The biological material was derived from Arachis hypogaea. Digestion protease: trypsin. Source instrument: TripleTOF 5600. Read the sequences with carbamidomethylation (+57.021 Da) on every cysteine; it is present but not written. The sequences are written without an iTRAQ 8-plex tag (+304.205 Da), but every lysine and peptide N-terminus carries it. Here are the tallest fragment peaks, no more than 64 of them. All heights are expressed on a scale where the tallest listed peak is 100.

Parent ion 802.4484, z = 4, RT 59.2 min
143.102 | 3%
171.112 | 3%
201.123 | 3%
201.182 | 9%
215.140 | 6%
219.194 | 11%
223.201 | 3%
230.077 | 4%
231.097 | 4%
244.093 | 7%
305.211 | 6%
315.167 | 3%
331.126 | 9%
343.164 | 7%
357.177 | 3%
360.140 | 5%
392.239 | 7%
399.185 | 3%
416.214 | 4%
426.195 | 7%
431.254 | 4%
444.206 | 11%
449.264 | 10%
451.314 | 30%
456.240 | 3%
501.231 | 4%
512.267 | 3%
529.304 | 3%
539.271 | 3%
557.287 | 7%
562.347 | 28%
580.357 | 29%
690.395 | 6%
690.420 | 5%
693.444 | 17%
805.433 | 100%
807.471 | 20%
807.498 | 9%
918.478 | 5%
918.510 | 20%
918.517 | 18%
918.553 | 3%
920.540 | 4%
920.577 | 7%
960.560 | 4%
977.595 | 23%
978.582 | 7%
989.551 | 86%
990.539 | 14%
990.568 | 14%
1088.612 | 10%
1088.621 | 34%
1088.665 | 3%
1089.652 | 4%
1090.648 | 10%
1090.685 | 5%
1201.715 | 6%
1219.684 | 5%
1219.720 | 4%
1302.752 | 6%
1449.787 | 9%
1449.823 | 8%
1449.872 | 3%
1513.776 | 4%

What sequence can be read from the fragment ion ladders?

The precursor, m/z 802.4484 with charge state 4+, has neutral mass 3205.764 Da.

y series, C-terminal residue first, counted from water plus a proton (19.018):
y1 451.314: +432.296 = K(+304.21)
y2 580.357: +129.043 = E
y3 693.444: +113.087 = L/I
y4 807.498: +114.054 = N
y5 920.577: +113.079 = L/I
y6 977.595: +57.018 = G
y7 1090.685: +113.090 = L/I
y8 1219.720: +129.035 = E
y10 1449.823: +230.103 = maybe E + T, or M + V; order not shown
Last y ion to whole peptide (MH+): 1756.95 = a gap, left open

Starting from a proton (1.007), the b series reads from the N-terminus:
b1 392.239: +391.232 = S with the terminal +304.21
b2 449.264: +57.025 = G
b3 562.347: +113.083 = L/I
b4 690.420: +128.073 = Q
b5 805.433: +115.013 = D
b6 918.517: +113.084 = L/I
b7 989.551: +71.034 = A
b8 1088.621: +99.070 = V
b9 1201.715: +113.094 = L/I
b10 1302.752: +101.037 = T

Between the cleavages of b 1302.752 and y 1449.823, by the precursor mass: 455.20 = a gap, left open

The steps fix SGLQDLAVLT[455.20][230.103]ELGLNLEK, where a mass stands for residues that they leave open. L = Leu or Ile.

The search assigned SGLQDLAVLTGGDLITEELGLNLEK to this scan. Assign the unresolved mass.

GGDLI accounts for the 455.20 gap (calc. 455.238).
TE accounts for the 230.103 gap (calc. 230.090).
Total: 3205.791 Da calculated, 3205.764 Da from the precursor.

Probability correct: 0.99
Annotation:
805.43  b5
989.55  b7
1088.62  b8
451.31  y1
580.36  y2
562.35  b3
977.60  y6
918.52  b6
693.44  y3
449.26  b2
331.13  int TGGD
807.50  y4
1449.82  y10
920.58  y5
392.24  b1
244.09  int QD
215.14  int LT
1302.75  b10
305.21  tag ion
1201.72  b9
360.14  int TEE
1090.69  y7
690.42  b4
230.08  int GGD
1219.72  y8
231.10  int TE
431.25  b2-H2O
960.56  y6-NH3
171.11  int GL
357.18  int LQD